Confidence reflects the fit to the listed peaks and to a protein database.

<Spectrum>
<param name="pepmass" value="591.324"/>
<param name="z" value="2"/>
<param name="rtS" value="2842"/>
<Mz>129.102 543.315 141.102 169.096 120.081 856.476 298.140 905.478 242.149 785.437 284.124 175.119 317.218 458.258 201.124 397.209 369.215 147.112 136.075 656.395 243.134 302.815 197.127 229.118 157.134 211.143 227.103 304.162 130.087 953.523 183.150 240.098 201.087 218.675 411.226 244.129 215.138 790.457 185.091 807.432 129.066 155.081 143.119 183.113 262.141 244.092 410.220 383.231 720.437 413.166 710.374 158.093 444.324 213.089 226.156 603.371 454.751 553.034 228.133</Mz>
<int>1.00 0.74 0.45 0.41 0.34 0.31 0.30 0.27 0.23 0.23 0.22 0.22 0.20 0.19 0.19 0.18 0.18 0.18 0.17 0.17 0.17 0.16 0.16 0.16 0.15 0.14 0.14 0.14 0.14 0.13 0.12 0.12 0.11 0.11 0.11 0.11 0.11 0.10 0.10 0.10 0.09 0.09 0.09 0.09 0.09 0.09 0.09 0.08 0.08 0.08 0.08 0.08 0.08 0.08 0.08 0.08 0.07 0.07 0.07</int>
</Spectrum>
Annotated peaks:
147.112: y1 +K
317.218: y3 +GI
543.315: y5 +PE
656.395: y6 +L
785.437: y7 +E
856.476: y8 +A
953.523: y9 +P
229.118: b2 +ID
397.209: b4 +PA
129.102: y1-18
130.087: y1-17
201.124: a2
369.215: a4
284.124: int. DPA
298.140: int. PAE
413.166: int. DPAE
Assignment: IDPAELPEGIK
Conf.: 99%
Mods: none
Bonds covered: 7 of 10
Observed mass: 1180.633 Da

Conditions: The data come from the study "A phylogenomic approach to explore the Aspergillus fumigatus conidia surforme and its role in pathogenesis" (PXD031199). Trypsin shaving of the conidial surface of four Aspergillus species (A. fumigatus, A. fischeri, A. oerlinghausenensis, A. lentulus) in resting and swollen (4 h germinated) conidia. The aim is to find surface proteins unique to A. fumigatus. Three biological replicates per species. The proteins underwent trypsin digestion. Analysis was carried out on Q Exactive HF.